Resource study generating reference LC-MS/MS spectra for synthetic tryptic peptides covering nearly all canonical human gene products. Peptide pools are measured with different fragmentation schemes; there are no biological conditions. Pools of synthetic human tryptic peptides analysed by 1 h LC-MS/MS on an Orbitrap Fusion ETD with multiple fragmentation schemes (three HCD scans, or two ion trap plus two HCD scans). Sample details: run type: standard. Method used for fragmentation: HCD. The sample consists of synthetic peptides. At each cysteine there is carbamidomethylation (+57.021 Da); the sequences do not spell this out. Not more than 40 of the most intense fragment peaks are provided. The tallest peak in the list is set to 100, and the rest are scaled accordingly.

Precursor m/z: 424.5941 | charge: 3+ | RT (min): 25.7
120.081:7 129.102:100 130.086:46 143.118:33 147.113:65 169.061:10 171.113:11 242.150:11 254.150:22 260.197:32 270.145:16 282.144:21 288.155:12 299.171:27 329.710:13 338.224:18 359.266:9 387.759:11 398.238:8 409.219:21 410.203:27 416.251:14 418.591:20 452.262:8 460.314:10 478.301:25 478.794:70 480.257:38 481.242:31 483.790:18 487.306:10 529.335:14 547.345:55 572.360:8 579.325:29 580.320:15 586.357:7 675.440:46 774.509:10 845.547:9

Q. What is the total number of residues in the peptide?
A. 12 residues.

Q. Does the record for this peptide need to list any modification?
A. Modifications to report: none.

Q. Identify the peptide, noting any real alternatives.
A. QGLQAVKSTVIK
Assignment confidence: 0.99

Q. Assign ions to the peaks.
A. y1-H2O = 129.102, y1-NH3 = 130.086, internal GL-CO = 143.118, y1 = 147.113, b2-NH3 = 169.061, internal GL = 171.113, internal LQ = 242.150, y2 = 260.197, internal STV-H2O = 270.145, b3-NH3 = 282.144, internal STV = 288.155, b3 = 299.171, y6-NH3²⁺ = 329.710, y6²⁺ = 338.224, y3 = 359.266, y7²⁺ = 387.759, b4-H2O = 409.219, b4-NH3 = 410.203, internal VKST = 416.251, prec-H2O³⁺ = 418.591, y4 = 460.314, y9-H2O²⁺ = 478.301, y9-NH3²⁺ = 478.794, b5-H2O = 480.257, b5-NH3 = 481.242, y9²⁺ = 487.306, y5-H2O = 529.335, y5 = 547.345, y11²⁺ = 572.360, b6-H2O = 579.325, y6 = 675.440, y7 = 774.509, y8 = 845.547

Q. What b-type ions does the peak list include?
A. b3.

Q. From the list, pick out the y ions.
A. y1, y2, y3, y4, y5, y6, y7, y8, y9 and y11.

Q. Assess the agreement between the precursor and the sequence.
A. From the calculated m/z, 424.5942, an error of -0.3 ppm follows.